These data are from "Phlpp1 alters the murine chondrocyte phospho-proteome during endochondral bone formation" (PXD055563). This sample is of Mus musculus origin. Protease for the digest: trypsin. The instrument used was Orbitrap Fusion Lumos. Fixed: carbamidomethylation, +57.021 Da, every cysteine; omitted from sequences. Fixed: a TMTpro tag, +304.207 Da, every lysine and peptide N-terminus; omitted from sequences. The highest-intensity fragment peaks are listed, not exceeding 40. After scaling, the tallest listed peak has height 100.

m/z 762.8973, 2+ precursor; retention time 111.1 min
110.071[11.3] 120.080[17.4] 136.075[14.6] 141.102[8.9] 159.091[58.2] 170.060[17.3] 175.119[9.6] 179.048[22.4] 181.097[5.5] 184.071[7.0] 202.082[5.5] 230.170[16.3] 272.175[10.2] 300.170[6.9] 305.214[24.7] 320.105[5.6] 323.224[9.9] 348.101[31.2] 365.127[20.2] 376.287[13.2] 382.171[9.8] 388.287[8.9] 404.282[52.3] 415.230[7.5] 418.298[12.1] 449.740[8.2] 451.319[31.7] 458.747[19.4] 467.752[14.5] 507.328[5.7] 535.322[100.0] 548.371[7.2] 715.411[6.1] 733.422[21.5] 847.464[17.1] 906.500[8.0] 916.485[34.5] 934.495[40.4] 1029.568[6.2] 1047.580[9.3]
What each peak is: 179.048 -> y_1 +C, 365.127 -> y_2 +W, 404.282 -> b_1 +V, 535.322 -> b_2 +M, 733.422 -> b_4 +PT, 847.464 -> b_5 +N, 934.495 -> b_6 +S, 1047.580 -> b_7 +I, 715.411 -> b_4-H2O, 916.485 -> b_6-H2O, 1029.568 -> b_7-H2O, 376.287 -> a_1, 507.328 -> a_2, 906.500 -> a_6, 184.071 -> internal-NS-H2O, 202.082 -> internal-NS, 272.175 -> internal-LW-CO, 300.170 -> internal-LW, 159.091 -> Imm-W, 305.214 -> intact tag
Possible identities:
1. VMPTNSILWC - 99%
Chemical formula: C62[13C]7H110N14[15N]2O18S2
Precursor error: -0.0 ppm
Explained intensity: 64%
Cleavages seen: 8 of 9
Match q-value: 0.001
Source protein: Collagenase 3 (Mmp13, P33435)
Residues: 463-472
Taxon: Mus musculus